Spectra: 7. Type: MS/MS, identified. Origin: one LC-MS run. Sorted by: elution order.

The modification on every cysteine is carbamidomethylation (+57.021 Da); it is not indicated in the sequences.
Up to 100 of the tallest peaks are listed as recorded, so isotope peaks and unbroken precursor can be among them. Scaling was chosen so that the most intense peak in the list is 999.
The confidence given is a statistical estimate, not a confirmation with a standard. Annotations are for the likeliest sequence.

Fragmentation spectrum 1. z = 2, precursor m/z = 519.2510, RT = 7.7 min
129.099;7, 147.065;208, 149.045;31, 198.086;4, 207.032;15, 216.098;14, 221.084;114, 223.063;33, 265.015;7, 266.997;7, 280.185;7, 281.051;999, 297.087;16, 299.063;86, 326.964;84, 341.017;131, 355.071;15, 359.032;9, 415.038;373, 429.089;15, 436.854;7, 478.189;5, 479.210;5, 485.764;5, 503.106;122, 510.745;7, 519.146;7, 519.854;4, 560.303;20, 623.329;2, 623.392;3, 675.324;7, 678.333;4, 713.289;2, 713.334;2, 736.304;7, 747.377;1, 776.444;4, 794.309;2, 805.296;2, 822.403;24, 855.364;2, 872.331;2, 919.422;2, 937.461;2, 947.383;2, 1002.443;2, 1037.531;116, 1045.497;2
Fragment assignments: 560.30 is y5, 675.32 is y6, 822.40 is y7, 216.10 is b2, 478.19 is b4, 919.42 is y8-NH3, 198.09 is b2-H2O, 510.75 is precursor-NH3(2+)
Match: TNFDPNTTK
Est. probability: 90%
Modifications: none; Molecular formula: C44H68N12O17; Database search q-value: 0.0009; Stretches of unproven order: T1-N2, P5-K9

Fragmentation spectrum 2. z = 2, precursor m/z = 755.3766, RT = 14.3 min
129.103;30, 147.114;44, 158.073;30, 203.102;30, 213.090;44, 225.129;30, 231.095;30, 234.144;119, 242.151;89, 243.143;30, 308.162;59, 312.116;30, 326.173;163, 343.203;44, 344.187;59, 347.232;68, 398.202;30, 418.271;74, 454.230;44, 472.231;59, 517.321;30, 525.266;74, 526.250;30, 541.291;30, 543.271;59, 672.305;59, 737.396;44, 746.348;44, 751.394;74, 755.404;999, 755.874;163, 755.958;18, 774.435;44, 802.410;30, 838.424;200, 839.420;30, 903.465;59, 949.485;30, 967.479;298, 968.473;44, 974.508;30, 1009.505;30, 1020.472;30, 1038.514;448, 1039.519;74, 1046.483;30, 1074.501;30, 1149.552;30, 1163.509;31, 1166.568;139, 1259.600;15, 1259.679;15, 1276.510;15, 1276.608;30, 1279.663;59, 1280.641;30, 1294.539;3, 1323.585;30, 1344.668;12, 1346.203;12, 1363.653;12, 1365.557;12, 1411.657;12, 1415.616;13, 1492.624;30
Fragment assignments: 147.11 is y1, 234.14 is y2, 347.23 is y3, 418.27 is y4, 751.39 is y7, 838.42 is y8, 967.48 is y9, 1038.51 is y10, 1166.57 is y11, 1279.66 is y12, 231.10 is b2, 344.19 is b3, 472.23 is b4, 543.27 is b5, 1163.51 is b11, 1276.61 is b12, 1363.65 is b13, 129.10 is y1-H2O, 774.44 is y8-CH4SO, 974.51 is y10-CH4SO, 1149.55 is y11-NH3, 213.09 is b2-H2O, 326.17 is b3-H2O, 454.23 is b4-H2O, 525.27 is b5-H2O, 526.25 is b5-NH3, 1259.60 is b12-NH3, 203.10 is a2, 242.15 is internal IQ, 839.42 is y8 iso1, 1039.52 is y10 iso1
Match: ETIQAESSM[Oxidation]VALSK
Est. probability: 99%
Modifications: oxidation on M9; Molecular formula: C62H108N16O25S; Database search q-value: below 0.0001; Stretches of unproven order: E1-T2, S8-V10

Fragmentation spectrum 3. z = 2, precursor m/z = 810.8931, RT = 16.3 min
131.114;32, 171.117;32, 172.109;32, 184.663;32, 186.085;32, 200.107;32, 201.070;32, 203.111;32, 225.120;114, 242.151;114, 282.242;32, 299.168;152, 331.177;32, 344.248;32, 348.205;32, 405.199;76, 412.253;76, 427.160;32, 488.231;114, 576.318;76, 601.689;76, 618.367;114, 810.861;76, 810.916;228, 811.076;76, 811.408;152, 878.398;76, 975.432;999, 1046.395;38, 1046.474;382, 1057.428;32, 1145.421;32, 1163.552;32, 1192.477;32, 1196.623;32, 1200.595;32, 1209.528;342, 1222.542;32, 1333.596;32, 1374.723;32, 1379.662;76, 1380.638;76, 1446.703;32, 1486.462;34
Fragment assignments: 975.43 is y9, 1046.47 is y10, 1209.53 is y11, 1379.66 is y13, 242.15 is b2, 299.17 is b3, 412.25 is b4, 225.12 is b2-NH3, 186.09 is internal QG
Match: LQGLYAPGCGNVSER
Est. probability: 90%
Modifications: only the fixed ones; Molecular formula: C68H109N21O23S; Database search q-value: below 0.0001; Stretches of unproven order: L1-Q2, P7-R15

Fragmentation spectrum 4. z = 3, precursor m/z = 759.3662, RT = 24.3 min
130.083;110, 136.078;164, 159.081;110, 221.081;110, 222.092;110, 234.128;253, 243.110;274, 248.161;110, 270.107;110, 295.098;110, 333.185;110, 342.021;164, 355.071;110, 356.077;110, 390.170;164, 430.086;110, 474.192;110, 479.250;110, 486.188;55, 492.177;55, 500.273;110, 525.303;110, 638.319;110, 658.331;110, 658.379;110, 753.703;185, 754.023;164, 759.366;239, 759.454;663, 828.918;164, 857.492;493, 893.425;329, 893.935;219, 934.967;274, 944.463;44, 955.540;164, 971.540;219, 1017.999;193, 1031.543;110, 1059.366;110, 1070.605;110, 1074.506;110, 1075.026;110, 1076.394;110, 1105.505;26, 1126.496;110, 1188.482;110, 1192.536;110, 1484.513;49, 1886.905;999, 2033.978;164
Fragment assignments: 857.49 is y7, 971.54 is y8, 1070.61 is y9, 828.92 is y14(2+), 893.43 is y15(2+), 1886.91 is y16, 2033.98 is y17, 1074.51 is y18(2+), 243.11 is b3, 390.17 is b4, 934.97 is y16-H2O(2+), 474.19 is b5-NH3, 1076.39 is b10-NH3, 1188.48 is b11-H2O, 753.70 is precursor-NH3(3+), 759.37 is precursor(3+), 525.30 is internal PGEKL
Match: GANFTENDDELVNPGEKLWK
Est. probability: 90%
Modifications: none; Molecular formula: C100H150N26O35; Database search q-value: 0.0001; Stretches of unproven order: G1-A2, N7-L11, P14-K20

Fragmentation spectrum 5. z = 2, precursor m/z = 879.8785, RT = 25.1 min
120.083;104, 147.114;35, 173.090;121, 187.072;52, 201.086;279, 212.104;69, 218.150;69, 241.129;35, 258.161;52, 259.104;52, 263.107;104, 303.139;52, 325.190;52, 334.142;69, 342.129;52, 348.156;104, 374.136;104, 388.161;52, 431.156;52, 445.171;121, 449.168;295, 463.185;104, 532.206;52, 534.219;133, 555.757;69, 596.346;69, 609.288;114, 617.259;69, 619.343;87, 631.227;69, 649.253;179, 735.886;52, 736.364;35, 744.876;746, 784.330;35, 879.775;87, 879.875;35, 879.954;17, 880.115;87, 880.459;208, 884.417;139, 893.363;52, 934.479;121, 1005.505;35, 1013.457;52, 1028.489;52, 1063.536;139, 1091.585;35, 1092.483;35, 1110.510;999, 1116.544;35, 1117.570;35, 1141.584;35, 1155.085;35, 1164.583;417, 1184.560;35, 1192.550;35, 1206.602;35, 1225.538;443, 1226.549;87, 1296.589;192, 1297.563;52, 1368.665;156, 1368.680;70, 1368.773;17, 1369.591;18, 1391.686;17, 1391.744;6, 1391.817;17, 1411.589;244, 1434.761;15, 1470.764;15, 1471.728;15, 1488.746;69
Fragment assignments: 147.11 is y1, 218.15 is y2, 609.29 is y5, 884.42 is y7, 1013.46 is y8, 1110.51 is y9, 555.76 is y9(2+), 1225.54 is y10, 1296.59 is y11, 1411.59 is y12, 201.09 is b2, 348.16 is b3, 463.19 is b4, 534.22 is b5, 649.25 is b6, 445.17 is b4-H2O, 173.09 is a2, 879.88 is precursor(2+), 187.07 is internal DA, 334.14 is internal FDA, 342.13 is internal DPE, 449.17 is internal FDAD, 617.26 is internal PEFQD, 120.08 is Imm-F, 1226.55 is y10 iso1
Match: AEFDADPEFQDFEAK
Est. probability: 99%
Modifications: none; Molecular formula: C79H107N17O29; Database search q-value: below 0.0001; Stretches of unproven order: A1-E2, F9-Q10, D11-E13
Likely co-fragmented peptide: TGLPNITESDISNLSAK/2 at m/z 880.46, with 619.34 is y6, 934.48 is y9, 1028.49 is b10, 1488.75 is y14

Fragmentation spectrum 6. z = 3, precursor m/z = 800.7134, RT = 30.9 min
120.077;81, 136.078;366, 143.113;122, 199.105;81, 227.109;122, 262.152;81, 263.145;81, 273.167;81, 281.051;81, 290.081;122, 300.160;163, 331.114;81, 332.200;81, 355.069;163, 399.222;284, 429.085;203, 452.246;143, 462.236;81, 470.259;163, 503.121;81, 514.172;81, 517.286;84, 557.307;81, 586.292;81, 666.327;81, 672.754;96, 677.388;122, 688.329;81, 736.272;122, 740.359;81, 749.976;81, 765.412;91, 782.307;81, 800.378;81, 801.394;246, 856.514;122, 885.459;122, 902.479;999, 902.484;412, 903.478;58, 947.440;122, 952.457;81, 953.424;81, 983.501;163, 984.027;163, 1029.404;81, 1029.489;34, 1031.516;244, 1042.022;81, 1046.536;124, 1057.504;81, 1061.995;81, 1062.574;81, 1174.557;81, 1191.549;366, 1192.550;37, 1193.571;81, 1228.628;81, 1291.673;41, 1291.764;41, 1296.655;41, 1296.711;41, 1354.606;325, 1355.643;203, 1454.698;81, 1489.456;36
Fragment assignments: 262.15 is y2, 902.48 is y8, 1031.52 is y9, 1191.55 is y10, 1354.61 is y11, 300.16 is b3, 399.22 is b4, 470.26 is b5, 947.44 is b10, 885.46 is y8-NH3, 452.25 is b5-H2O, 290.08 is internal CE, 120.08 is Imm-F, 136.08 is Imm-Y, 903.48 is y8 iso1, 1192.55 is y10 iso1
Match: ADLVASGDAFVYCEPEGMIISR
Est. probability: 90%
Modifications: only the fixed ones; Molecular formula: C104H162N26O35S2; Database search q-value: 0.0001; Stretches of unproven order: A1-L3, S6-F10, P15-I20, S21-R22

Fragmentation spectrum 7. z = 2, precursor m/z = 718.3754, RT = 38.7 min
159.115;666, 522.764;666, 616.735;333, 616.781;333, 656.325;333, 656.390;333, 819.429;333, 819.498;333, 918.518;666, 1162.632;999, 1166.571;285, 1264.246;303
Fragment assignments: 819.43 is y6, 918.52 is y7, 1162.63 is y9
Match: CLPFVPEIWFK
Est. probability: 90%
Modifications: only the fixed ones; Molecular formula: C72H102N14O15S; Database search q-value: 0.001; Stretches of unproven order: C1-L2, P3-F4, P6-K11

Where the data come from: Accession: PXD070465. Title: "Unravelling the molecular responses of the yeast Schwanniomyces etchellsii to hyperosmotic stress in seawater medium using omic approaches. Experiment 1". The digesting enzyme was trypsin. Mass spectrometer used: TripleTOF 6600+.